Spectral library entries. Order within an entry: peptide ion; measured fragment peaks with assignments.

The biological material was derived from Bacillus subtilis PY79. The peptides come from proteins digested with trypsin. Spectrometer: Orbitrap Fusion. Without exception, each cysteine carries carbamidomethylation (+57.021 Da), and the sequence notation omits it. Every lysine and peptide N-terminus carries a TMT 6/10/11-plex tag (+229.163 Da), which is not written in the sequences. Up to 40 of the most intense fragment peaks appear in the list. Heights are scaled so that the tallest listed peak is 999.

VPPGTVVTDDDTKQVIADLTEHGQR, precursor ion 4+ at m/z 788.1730
{110.07, 120} = immonium H,{120.08, 81},{175.12, 115} = y1,{230.17, 606} = cleaved tag,{248.18, 140},
{259.27, 999},{301.24, 193} = a1,{329.24, 572} = b1,{335.17, 84},{353.18, 123} = internal PPGT,
{360.20, 93} = y3,{376.28, 132},{452.25, 102} = internal PPGTV,{497.26, 268} = y4,{580.37, 172} = b4,
{626.30, 89} = y5,{635.41, 112},{663.41, 419} = b5-H2O,{681.42, 610} = b5,{698.44, 128},
{727.35, 166} = y6,{734.48, 84},{752.49, 97} = a6,{762.47, 106} = b6-H2O,{780.48, 411} = b6,
{840.43, 376} = y7,{955.46, 161} = y8,{1026.50, 350} = y9,{1033.50, 145},{1035.59, 90},
{1139.58, 265} = y10,{1150.62, 395},{1392.75, 90},{1583.80, 119},{1825.02, 243} = y14,
{1940.04, 112} = y15,{2055.06, 167} = y16,{2170.10, 178} = y17,{2271.15, 339} = y18,{2370.22, 138} = y19
Estimated confidence: very strong, 99%

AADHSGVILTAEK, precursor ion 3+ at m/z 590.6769
{110.07, 133} = immonium H,{176.16, 41},{230.17, 291} = cleaved tag,{248.18, 34},{259.27, 869},
{369.69, 54},{376.28, 422} = y1,{475.35, 27},{477.33, 100},{487.27, 403} = b3,
{487.31, 30} = y2-H2O,{505.32, 194} = y2,{572.40, 26},{576.36, 252} = y3,{596.34, 153} = a4,
{606.32, 42} = b4-H2O,{624.33, 411} = b4,{665.35, 50},{677.41, 423} = y4,{683.37, 104} = a5,
{687.39, 26},{693.36, 280} = b5-H2O,{711.37, 347} = b5,{722.38, 43},{732.36, 49},
{750.38, 795} = b6-H2O,{768.39, 999} = b6,{772.48, 34} = y5-H2O,{790.49, 280} = y5,{803.44, 27},
{821.45, 212},{839.46, 744} = a7,{849.45, 60} = b7-H2O,{867.46, 534} = b7,{903.57, 107} = y6,
{952.55, 61} = a8,{980.54, 94} = b8,{1022.56, 28},{1083.67, 32},{1610.92, 61}
Estimated confidence: very strong, 99%

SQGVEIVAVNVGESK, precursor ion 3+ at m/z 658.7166
{110.07, 81},{120.08, 38},{136.08, 57},{147.11, 41},{176.16, 44},
{214.12, 40} = internal VN,{230.17, 340} = cleaved tag,{248.18, 108},{259.27, 999},{329.24, 40},
{376.28, 341} = y1,{463.31, 188} = y2,{473.33, 44},{489.36, 81},{502.28, 87} = b3,
{557.35, 101},{572.40, 72},{592.35, 101} = y3,{601.35, 125} = b4,{636.40, 40},
{649.37, 527} = y4,{702.40, 41} = a5,{730.40, 996} = b5,{748.44, 112} = y5,{760.38, 64},
{784.45, 91},{802.45, 82},{815.49, 76} = a6,{843.48, 848} = b6,{858.44, 85},
{862.49, 125} = y6,{873.49, 227},{889.43, 65},{942.55, 358} = b7,{947.66, 67},
{961.55, 49} = y7,{986.57, 97},{1013.58, 243} = b8,{1057.61, 80},{1158.66, 69}
Estimated confidence: very strong, 99%